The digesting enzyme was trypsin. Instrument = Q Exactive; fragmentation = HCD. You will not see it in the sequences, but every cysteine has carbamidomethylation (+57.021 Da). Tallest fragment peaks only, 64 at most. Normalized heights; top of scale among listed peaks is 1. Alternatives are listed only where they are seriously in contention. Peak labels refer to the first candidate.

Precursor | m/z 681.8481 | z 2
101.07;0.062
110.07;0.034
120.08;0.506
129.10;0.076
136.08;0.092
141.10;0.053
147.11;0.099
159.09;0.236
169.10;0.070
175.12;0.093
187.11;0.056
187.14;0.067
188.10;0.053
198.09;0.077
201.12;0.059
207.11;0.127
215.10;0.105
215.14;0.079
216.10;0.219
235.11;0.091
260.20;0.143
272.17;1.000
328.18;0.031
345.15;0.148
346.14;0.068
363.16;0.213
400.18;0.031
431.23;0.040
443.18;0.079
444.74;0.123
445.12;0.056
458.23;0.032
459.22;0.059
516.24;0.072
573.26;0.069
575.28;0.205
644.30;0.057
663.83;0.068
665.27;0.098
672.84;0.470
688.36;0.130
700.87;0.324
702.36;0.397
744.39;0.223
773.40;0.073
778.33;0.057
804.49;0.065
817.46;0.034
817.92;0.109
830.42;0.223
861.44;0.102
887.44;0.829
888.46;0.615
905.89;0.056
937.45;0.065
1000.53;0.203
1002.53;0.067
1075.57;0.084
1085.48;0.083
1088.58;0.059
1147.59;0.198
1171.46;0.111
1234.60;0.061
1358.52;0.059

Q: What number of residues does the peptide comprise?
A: 13 amino acid residues.

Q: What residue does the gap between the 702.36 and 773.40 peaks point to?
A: It works out to 71.04, which fits alanine (A) (residue mass 71.04).

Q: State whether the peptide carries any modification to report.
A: The answer is no.

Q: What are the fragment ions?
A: y(1) +K (147.11), y(2) +L (260.20), y(6) (702.36), y(7) +A (773.40), y(8) +G (830.42), y(9) +G (887.44), y(10) +L (1000.53), y(11) +F (1147.59), b(2) +QS (216.10), b(3) +F (363.16), y(1)-H2O (129.10), b(2)-H2O (198.09), b(3)-H2O (345.15), b(3)-NH3 (346.14), b(4)-H2O (458.23), b(4)-NH3 (459.22), b(5)-NH3 (516.24), b(6)-NH3 (573.26), b(7)-NH3 (644.30), b(11)-H2O (1085.48), a(1) (101.07), a(2) (188.10), precursor-H2O++ (672.84), int(AP-CO) (141.10), int(AP) (169.10), int(SF-CO) (207.11), int(SF) (235.11), int(PTED) (443.18), Imm-F (120.08)

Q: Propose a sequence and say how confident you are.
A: QSFLGGAPTEDLK 0.99

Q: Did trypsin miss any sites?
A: None present.

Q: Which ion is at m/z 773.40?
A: That's y(7) at m/z 773.40, in other words the last 7 residues (APTEDLK), charge 1+.

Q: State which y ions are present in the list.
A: y1, y2, y6, y7, y8, y9, y10 and y11.

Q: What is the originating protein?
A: Mesothelin (MSLN, Q13421), residues 505 to 517.